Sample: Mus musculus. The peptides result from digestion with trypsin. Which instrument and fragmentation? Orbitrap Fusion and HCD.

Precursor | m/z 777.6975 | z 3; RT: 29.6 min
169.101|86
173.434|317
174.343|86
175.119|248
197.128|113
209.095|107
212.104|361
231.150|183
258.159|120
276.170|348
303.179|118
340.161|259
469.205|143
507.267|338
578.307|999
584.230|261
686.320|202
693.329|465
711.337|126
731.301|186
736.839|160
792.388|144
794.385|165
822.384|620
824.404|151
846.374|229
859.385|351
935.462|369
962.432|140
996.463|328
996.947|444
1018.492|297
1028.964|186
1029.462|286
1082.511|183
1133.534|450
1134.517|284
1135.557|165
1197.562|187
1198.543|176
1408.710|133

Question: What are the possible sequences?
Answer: KFPNQEDFKDM(ox)IEDAGFQR
Confidence in the match: 99%

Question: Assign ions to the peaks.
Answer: y(1) 175.119, int PN 212.104, b(2)-18 258.159, b(2) 276.170, y(2) 303.179, int PNQ 340.161, int PNQE 469.205, y(4) 507.267, y(5) 578.307, int PNQED 584.230, y(6) 693.329, int PNQEDF 731.301, y(12)^2 736.839, y(7) 822.384, b(7) 859.385, y(8) 935.462, y(9)-64 1018.492, y(9) 1082.511

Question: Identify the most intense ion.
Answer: The peak at m/z 578.307 is assigned to y(5), which represents the last 5 residues (AGFQR), charge 1+.

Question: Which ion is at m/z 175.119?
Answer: m/z 175.119 is assigned as y(1), that is, the last residue (R), charge 1+.

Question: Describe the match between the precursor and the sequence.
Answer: The calculated m/z equals 777.6952; accordingly, the error equals +3.0 ppm.

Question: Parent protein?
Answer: 2-methoxy-6-polyprenyl-1,4-benzoquinol methylase, mitochondrial (Coq5, Q9CXI0), residues 290 to 308.